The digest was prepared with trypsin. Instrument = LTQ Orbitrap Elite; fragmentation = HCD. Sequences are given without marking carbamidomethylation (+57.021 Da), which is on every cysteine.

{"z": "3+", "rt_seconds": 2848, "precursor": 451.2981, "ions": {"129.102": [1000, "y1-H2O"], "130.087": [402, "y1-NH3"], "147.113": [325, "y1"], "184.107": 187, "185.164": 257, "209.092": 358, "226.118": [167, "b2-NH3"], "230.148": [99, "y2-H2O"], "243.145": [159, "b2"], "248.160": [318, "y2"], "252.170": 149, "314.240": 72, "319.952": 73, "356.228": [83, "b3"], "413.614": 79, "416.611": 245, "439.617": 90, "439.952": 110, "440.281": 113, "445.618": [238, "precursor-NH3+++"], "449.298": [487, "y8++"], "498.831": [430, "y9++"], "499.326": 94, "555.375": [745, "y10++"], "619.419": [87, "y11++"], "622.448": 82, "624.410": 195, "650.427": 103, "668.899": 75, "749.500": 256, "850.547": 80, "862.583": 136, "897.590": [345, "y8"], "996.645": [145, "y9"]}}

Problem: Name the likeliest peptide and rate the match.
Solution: NKLVPRLLGITK [0.99]

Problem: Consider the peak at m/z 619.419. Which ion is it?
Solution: m/z 619.419: y11++, the last 11 residues (KLVPRLLGITK), charge 2+.

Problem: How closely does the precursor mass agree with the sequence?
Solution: The calculated value is m/z 451.2976, and the resulting error is +1.0 ppm.

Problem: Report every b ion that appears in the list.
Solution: b2 and b3.

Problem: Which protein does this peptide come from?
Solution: Talin-1 (TLN1, Q9Y490), residues 323 to 334 (other genes whose proteins hold it: 1).